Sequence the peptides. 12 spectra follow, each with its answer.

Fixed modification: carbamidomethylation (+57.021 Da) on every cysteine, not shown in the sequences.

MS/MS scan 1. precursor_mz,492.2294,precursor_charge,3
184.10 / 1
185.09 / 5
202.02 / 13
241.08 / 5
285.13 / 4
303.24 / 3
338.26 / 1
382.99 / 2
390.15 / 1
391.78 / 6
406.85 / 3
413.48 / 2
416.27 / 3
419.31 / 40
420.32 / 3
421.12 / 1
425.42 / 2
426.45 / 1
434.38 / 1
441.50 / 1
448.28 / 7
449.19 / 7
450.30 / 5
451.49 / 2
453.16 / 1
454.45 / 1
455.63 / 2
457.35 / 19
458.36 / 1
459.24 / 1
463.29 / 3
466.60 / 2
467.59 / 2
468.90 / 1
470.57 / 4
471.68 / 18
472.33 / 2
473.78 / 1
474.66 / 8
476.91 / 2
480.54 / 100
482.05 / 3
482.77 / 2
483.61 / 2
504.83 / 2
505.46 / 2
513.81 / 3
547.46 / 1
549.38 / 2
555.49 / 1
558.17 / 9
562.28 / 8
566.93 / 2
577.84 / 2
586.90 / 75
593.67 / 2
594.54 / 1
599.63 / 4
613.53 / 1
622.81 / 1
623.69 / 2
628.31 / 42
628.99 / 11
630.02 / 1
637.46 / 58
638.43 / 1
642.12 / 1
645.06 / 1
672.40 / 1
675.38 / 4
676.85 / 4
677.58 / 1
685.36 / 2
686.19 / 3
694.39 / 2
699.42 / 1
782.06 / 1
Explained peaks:
- y4, 562.28
- y5 +L, 675.38
- y6++ +H, 406.85
- y10++, 586.90
- y11++ +T, 637.46
- b2 +SN, 202.02
- b3 +T, 303.24
- b9++, 457.35
- b10++ +I, 513.81
- y11-H2O++, 628.31
- b2-NH3, 185.09
- b3-H2O, 285.13
- y9++ or b6-H2O, 558.17
Best candidate: SNTGESSHLINCR [0.99]
Molecular formula: C57H95N21O23S
Order not fixed by the main ion series: S1-N2, G4-S7, N11-R13

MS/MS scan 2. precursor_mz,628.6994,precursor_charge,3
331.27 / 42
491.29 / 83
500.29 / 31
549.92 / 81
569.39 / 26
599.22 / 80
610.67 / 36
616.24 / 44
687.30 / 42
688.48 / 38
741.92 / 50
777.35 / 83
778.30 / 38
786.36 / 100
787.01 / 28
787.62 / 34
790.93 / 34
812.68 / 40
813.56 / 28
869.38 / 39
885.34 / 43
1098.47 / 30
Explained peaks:
- y3 +ALK, 331.27
- y6 +DVA, 616.24
- y7 +A, 687.30
- y8 +V, 786.36
- y9 +V, 885.34
- b10, 1098.47
- b10++, 549.92
- b11++ +V, 599.22
- b14++ +ADV, 741.92
- b15++ +A, 777.35
- b16++ +A, 812.68
- b9++ or y10++, 500.29
Best candidate: QAIPFLESLVVADVAALK [0.90]
Molecular formula: C88H146N20O25
Order not fixed by the main ion series: Q1-L9, D13-V14, L17-K18

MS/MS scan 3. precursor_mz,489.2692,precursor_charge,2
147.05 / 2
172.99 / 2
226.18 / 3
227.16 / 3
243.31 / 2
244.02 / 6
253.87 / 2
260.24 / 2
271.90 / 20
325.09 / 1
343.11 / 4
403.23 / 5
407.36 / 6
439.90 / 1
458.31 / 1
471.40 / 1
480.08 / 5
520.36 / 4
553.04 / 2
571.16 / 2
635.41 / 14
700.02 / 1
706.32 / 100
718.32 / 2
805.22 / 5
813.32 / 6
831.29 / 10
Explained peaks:
- y1 +K, 147.05
- y3 +FI, 407.36
- y4 +I, 520.36
- y5 +D, 635.41
- y6 +A, 706.32
- y7++ +V, 403.23
- b2 +DG, 172.99
- b3 +V, 271.90
- b4 +A, 343.11
- b6 +DI, 571.16
- b7 +F, 718.32
- b8 +I, 831.29
- b3-H2O, 253.87
- b4-H2O, 325.09
- b8-H2O, 813.32
- a3, 244.02
Best candidate: DGVADIFIK [0.99]
Molecular formula: C45H72N10O14
Order not fixed by the main ion series: D1-G2

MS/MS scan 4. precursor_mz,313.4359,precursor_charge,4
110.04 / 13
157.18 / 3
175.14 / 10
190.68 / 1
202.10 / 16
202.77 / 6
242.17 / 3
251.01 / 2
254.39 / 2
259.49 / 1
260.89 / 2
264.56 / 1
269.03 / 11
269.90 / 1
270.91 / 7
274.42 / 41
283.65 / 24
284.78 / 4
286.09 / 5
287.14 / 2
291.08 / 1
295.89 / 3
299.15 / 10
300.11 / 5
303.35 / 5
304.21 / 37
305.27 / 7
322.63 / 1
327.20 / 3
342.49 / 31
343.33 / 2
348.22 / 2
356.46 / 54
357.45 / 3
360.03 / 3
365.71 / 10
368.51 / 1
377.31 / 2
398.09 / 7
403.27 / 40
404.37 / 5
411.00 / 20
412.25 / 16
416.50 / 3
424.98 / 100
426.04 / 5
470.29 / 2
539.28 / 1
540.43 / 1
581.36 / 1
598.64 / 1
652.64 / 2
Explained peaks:
- y1 +R, 175.14
- y2 +E, 304.21
- y3 +V, 403.27
- y3++, 202.10
- y4++ +H, 270.91
- y5++ +I, 327.20
- y8+++ +RWV, 365.71
- b5++, 356.46
- b6++ +H, 424.98
- b6+++, 283.65
- y2-H2O, 286.09
- Imm-H, 110.04
- y3 isotope, 404.37
Best candidate: RRWVIHVER [0.99]
Molecular formula: C56H91N21O12
Order not fixed by the main ion series: R2-V4

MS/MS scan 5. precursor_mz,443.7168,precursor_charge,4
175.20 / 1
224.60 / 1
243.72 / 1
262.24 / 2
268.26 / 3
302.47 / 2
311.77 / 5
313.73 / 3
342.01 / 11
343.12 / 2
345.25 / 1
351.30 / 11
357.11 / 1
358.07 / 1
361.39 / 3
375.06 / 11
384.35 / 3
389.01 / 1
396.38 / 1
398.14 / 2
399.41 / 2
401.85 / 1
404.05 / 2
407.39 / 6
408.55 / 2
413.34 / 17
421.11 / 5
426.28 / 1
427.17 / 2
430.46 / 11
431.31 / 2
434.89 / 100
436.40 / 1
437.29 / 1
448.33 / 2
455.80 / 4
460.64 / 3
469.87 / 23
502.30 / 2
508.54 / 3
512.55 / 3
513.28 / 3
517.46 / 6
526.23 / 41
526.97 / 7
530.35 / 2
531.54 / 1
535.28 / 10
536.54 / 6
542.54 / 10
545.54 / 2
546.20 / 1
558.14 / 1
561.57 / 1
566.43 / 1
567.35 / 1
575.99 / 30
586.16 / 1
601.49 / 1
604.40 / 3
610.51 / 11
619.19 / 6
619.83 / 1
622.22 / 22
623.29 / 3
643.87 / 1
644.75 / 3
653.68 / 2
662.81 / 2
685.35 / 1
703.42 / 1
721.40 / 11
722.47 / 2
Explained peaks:
- y2 +DK, 262.24
- y3 +W, 448.33
- y4 +S, 535.28
- y5 +S, 622.22
- y6 +V, 721.40
- b8++, 469.87
- b9++ +L, 526.23
- b9+++, 351.30
- b10++ +V, 575.99
- b12++ +SS, 662.81
- b11-H2O++, 610.51
- b7++ or b11+++, 413.34
- y5 isotope, 623.29
- y6 isotope, 722.47
Best candidate: FSNHSDHLLVSSWDK [0.99]
Molecular formula: C79H114N22O25
Order not fixed by the main ion series: F1-L8, D14-K15

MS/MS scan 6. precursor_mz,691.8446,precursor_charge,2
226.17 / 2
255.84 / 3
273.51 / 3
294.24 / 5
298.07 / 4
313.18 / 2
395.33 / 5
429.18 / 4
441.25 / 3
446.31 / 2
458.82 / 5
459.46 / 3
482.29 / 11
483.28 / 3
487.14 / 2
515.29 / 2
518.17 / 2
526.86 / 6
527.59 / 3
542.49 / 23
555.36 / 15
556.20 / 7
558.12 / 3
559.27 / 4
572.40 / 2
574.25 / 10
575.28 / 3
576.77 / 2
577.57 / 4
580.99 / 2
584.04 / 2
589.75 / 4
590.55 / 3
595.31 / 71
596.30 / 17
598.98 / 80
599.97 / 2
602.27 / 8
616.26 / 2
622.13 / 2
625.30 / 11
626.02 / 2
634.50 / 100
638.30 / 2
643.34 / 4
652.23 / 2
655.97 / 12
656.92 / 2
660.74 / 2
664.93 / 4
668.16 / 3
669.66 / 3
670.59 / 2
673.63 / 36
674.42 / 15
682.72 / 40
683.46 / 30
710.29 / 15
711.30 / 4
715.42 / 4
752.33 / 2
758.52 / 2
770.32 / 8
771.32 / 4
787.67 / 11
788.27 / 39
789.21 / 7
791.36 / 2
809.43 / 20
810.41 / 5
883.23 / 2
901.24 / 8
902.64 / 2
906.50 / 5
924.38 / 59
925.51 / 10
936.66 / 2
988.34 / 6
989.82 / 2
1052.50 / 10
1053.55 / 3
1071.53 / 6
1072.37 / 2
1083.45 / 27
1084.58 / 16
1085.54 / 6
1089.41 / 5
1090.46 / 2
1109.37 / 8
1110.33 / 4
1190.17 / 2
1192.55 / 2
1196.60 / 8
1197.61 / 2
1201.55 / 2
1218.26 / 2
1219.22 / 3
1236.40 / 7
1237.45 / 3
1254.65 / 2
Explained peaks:
- y2 +FK, 294.24
- y3 +T, 395.33
- y4 +S, 482.29
- y5 +L, 595.31
- y6 +D, 710.29
- y7 +V, 809.43
- y8 +D, 924.38
- y9 +K, 1052.50
- y10++ +G, 555.36
- y11 +S, 1196.60
- y11++, 598.98
- y12++ +A, 634.50
- b6, 574.25
- b8 +VD, 788.27
- b9 +L, 901.24
- b10 +S, 988.34
- b11 +T, 1089.41
- y7-H2O, 791.36
- y8-H2O, 906.50
- y12-H2O++, 625.30
- b5-H2O, 441.25
- b8-H2O, 770.32
- b11-H2O, 1071.53
- precursor-H2O++, 682.72
- y4 isotope, 483.28
- b6 isotope, 575.28
- y5 isotope, 596.30
- y6 isotope, 711.30
- b8 isotope, 789.21
- y7 isotope, 810.41
- y8 isotope, 925.51
- y9 isotope, 1053.55
- b11 isotope, 1090.46
- y11 isotope, 1197.61
Best candidate: DASGKDVDLSTFK [0.99]
Molecular formula: C59H95N15O23
Taxon: Oryza sativa
Order not fixed by the main ion series: F12-K13

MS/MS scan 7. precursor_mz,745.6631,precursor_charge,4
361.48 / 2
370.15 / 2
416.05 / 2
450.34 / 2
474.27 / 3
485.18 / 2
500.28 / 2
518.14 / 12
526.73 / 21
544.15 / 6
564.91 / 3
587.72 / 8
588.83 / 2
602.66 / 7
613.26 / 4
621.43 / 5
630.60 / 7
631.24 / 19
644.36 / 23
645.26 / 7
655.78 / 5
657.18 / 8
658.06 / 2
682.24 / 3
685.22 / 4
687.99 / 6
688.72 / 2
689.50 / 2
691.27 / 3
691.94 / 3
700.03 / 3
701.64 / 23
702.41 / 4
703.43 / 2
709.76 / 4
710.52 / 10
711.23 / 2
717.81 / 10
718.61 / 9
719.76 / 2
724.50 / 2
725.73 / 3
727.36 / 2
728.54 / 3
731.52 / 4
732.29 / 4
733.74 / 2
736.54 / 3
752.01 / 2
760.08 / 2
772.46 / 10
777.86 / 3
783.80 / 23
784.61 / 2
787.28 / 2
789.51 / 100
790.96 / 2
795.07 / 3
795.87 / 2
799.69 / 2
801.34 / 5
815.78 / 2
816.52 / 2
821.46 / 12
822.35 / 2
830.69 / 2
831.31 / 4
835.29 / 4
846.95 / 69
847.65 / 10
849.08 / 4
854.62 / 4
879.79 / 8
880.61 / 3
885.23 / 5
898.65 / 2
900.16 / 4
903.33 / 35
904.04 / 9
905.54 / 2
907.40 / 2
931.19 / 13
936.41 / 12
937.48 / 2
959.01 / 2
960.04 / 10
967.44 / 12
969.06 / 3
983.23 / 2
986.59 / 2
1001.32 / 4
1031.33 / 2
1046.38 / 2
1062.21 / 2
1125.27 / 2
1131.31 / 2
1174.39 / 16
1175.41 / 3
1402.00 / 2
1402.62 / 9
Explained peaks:
- y8++, 485.18
- y12++, 655.78
- y13++ +A, 691.27
- y15++ +PV, 789.51
- y15+++, 526.73
- y16++ +D, 846.95
- y17++ +I, 903.33
- y18++ +Q, 967.44
- y22+++, 783.80
- y23+++ +L, 821.46
- y26+++ +VFV, 936.41
- y27+++ +A, 960.04
- b5, 518.14
- b6 +L, 631.24
- b10, 1046.38
- b11 +Q, 1174.39
- b11++, 587.72
- b12++ +I, 644.36
- b13 +D, 1402.62
- b16++ +PVA, 835.29
- b6-H2O, 613.26
- b8-H2O, 787.28
- b11 isotope, 1175.41
Best candidate: TAVFVLSSLQQIDPVAGQVGALVLCHTR [0.99]
Molecular formula: C132H219N37O39S
Order not fixed by the main ion series: V3-V5, S7-Q10, P14-V15, G17-G20, A21-R28

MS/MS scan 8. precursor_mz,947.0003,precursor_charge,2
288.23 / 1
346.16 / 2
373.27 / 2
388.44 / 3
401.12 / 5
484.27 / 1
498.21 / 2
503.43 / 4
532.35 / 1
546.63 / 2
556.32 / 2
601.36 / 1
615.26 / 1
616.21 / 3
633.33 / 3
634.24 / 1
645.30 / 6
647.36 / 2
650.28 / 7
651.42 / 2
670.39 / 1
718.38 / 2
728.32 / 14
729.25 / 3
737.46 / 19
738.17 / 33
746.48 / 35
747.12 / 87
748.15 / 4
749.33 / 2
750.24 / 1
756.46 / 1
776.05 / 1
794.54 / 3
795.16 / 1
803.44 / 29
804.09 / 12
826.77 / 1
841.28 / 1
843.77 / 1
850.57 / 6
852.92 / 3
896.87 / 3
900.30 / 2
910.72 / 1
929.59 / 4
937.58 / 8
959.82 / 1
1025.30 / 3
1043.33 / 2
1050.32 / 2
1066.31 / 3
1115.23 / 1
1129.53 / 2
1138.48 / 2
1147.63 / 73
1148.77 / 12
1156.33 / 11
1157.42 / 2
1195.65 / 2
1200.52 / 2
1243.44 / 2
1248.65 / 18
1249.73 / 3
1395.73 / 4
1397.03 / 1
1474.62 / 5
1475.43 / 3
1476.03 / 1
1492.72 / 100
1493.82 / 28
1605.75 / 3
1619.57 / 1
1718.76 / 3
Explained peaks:
- y3 +NVR, 388.44
- y4 +D, 503.43
- y5 +F, 650.28
- y6 +S, 737.46
- y7 +L, 850.57
- y8 +S, 937.58
- y10 +PL, 1147.63
- y11 +T, 1248.65
- y12 +F, 1395.73
- y13 +P, 1492.72
- y13++, 747.12
- y14 +L, 1605.75
- y14++, 803.44
- y15++ +V, 852.92
- b4, 401.12
- b5 +P, 498.21
- b6 +F, 645.30
- b7 +T, 746.48
- b11, 1156.33
- b16, 1718.76
- y5-NH3, 633.33
- y10-H2O, 1129.53
- y13-H2O, 1474.62
- y13-H2O++, 738.17
- y14-H2O++, 794.54
- b7-H2O, 728.32
- b11-H2O, 1138.48
- a4, 373.27
- a7, 718.38
- y5-NH3 isotope, 634.24
- y5 isotope, 651.42
- b7-H2O isotope, 729.25
- y10 isotope, 1148.77
- b11 isotope, 1157.42
- y11 isotope, 1249.73
- y13-H2O isotope, 1475.43
- y13 isotope, 1493.82
Best candidate: GMVLPFTPLSLSFDNVR [0.99]
Molecular formula: C87H137N21O24S
Order not fixed by the main ion series: G1-M2, P8-L9, N15-V16

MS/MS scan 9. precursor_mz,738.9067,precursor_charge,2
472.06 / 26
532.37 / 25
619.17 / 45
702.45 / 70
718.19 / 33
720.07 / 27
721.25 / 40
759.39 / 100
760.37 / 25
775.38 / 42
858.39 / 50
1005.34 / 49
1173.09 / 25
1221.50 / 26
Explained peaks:
- y5, 532.37
- y7 +GL, 702.45
- y8 +G, 759.39
- y9 +V, 858.39
- y10 +F, 1005.34
- y12 +SE, 1221.50
- b5, 472.06
- b6 +F, 619.17
- b7 +V, 718.19
- b8 +G, 775.38
- y8 isotope, 760.37
Best candidate: VGVSEFVGGLLNSAK [0.99]
Molecular formula: C66H109N17O21
Order not fixed by the main ion series: V1-V3, S4-E5, G9-L10, L11-K15

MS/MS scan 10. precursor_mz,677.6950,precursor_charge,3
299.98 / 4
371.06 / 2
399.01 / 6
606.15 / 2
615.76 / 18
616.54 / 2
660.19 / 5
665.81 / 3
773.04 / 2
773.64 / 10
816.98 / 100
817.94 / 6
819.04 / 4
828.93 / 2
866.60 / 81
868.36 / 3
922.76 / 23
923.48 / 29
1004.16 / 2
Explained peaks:
- y5, 606.15
- y14++, 773.64
- y15++ +S, 816.98
- y16++ +V, 866.60
- y17++ +L, 923.48
- y17+++, 615.76
- b3 +GEL, 299.98
- b4 +V, 399.01
- a4, 371.06
Best candidate: GELVSDDLVVGIIDEAMKK [0.90]
Molecular formula: C88H151N21O31S
Order not fixed by the main ion series: G1-E2, D6-D14, E15-K19

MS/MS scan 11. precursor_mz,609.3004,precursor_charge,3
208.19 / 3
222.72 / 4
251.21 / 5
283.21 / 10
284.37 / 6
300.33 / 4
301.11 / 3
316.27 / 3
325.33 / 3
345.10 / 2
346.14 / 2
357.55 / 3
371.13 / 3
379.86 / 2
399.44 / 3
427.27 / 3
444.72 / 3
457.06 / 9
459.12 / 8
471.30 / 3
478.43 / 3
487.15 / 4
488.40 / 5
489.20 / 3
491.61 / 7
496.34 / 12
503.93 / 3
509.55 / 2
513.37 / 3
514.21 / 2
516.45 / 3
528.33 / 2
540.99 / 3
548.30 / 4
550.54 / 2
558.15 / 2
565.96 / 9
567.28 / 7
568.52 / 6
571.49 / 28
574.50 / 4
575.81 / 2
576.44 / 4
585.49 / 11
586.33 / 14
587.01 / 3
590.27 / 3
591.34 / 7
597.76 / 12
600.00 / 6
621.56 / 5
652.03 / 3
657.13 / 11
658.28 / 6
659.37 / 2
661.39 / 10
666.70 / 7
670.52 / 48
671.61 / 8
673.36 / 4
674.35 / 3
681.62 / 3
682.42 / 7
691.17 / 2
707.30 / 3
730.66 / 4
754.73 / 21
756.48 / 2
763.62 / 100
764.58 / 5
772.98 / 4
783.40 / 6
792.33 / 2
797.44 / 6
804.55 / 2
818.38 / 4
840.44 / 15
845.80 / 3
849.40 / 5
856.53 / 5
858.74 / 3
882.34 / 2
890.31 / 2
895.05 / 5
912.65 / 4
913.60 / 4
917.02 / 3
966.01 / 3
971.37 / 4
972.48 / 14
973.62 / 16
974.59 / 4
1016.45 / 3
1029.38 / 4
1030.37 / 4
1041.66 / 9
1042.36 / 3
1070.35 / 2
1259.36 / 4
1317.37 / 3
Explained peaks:
- y4, 496.34
- y5 +A, 567.28
- y6 +D, 682.42
- y7 +D, 797.44
- y8++ +D, 457.06
- y9 +E, 1041.66
- y10++ +K, 585.49
- y12++ +VA, 670.52
- y13++ +W, 763.62
- y14+++ +W, 571.49
- b4, 487.15
- b5 +V, 586.33
- b9, 1029.38
- b15++, 840.44
- y12-H2O++, 661.39
- b3-H2O, 283.21
- a4, 459.12
- b12-H2O++ or b6, 657.13
- y13-H2O++ or y13-NH3++, 754.73
Best candidate: GGWWVAKEDDDAVHLK [0.99]
Molecular formula: C83H120N22O25
Order not fixed by the main ion series: V13-L15

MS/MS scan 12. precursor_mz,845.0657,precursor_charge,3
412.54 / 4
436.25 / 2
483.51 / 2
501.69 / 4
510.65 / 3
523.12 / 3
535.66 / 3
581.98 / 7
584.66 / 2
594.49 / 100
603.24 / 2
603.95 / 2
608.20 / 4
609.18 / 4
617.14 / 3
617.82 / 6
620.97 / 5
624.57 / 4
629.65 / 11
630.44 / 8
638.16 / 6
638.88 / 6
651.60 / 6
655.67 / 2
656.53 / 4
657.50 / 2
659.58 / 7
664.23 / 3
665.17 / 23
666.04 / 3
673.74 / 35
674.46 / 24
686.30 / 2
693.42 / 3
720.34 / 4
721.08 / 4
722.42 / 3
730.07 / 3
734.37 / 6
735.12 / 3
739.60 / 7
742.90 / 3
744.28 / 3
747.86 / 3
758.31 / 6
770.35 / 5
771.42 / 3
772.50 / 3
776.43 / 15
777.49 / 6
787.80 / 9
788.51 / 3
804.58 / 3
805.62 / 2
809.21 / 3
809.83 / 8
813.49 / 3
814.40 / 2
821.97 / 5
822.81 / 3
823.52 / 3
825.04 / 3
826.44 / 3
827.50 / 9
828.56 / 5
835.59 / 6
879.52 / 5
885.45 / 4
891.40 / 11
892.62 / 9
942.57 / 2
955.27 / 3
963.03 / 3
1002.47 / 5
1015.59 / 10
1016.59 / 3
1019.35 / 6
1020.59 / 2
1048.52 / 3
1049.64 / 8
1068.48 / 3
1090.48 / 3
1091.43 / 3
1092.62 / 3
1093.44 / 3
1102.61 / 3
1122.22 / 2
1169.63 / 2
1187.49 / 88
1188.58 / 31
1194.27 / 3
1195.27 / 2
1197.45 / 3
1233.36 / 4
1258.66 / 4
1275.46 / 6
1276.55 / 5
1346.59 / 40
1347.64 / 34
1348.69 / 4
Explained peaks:
- y4, 436.25
- y7 +PDQ, 776.43
- y8 +D, 891.40
- y9 +Q, 1019.35
- y10 +A, 1090.48
- y11 +P, 1187.49
- y11++, 594.49
- b8, 885.45
- b9 +Y, 1048.52
- b12 +NLA, 1346.59
- b12++, 673.74
- y12++ or b11-H2O++, 629.65
- b12-H2O++ or b12-NH3++, 665.17
- y7 isotope, 777.49
- y10 isotope, 1091.43
- y11 isotope, 1188.58
- b12 isotope, 1347.64
Best candidate: LGSTLHFEYNLAPAQDPDQSSDK [0.99]
Molecular formula: C110H165N29O40
Taxon: Oryza sativa
Order not fixed by the main ion series: L1-E8, N10-A12, P17-Q19, S20-K23

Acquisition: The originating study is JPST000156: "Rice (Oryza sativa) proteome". organism=Oryza sativa. Shotgun proteogenomics of undifferentiated cultured rice cells to build a proteome database that maps peptides to the rice genome and finds novel gene features. Tryptic digests were analysed unfractionated or after strong cation exchange or isoelectric focusing fractionation. Proteins were digested with trypsin. Source instrument: LTQ Orbitrap. MS2 resolution: low (0.5 m/z tolerance).